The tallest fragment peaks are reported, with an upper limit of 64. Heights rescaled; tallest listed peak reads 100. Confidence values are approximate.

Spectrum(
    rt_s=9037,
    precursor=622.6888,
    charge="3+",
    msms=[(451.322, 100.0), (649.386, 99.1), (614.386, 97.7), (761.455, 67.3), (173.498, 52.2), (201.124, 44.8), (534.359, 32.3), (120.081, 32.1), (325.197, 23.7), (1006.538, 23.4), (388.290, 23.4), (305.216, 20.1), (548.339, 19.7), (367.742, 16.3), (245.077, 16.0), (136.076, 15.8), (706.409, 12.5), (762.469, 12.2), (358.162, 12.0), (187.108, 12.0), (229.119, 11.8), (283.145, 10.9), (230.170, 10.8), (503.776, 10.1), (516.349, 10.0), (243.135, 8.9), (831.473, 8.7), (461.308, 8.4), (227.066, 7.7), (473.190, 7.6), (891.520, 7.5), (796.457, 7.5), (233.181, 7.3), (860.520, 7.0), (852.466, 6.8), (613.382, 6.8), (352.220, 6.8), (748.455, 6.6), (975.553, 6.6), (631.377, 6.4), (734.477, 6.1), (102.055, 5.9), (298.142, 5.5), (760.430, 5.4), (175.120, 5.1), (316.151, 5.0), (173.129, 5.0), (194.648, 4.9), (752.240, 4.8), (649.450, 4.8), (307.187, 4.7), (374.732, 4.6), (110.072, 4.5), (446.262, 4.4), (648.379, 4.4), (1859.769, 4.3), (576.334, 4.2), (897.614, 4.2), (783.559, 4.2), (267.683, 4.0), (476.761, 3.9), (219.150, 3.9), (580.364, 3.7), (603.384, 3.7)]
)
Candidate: TK[+304.2071]DIEDVFYK[+304.2071] 99%
Modified residues: a TMTpro tag on K2 and a TMTpro tag on K10
Chemical formula: C74[13C]14H138N14[15N]4O25
Theoretical neutral mass: 1865.0432 Da
Matched intensity: 71%
Bond coverage: 8 of 9
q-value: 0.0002
From protein: Serine/arginine-rich splicing factor 1 (Srsf1, Q6PDM2)
Protein positions: 29-38
Taxon: Mus musculus
Observed mass: 1865.045 Da
Matched peaks: 451.322: y1; 649.386: b3; 614.386: y2; 761.455: y3; 201.124: DI-CO internal; 534.359: b2; 120.081: imm(F); 325.197: b3++; 1006.538: b6; 305.216: intact tag; 548.339: K[+304.2071]D internal; 245.077: ED internal; 136.076: imm(Y); 762.469: b4; 358.162: DIE internal; 229.119: DI internal; 503.776: b6++; 516.349: b2-H2O; 243.135: IE internal; 227.066: ED-H2O internal; 473.190: DIED internal; 891.520: b5; 860.520: y4; 975.553: y5; 631.377: b3-H2O; 734.477: a4; 102.055: imm(E); 446.262: b5++; 267.683: b2++

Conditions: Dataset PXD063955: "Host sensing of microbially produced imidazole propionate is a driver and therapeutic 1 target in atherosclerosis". The sample derives from Mus musculus. Proteins were digested with trypsin. For these measurements the instrument was Orbitrap Fusion and fragmentation was done by HCD.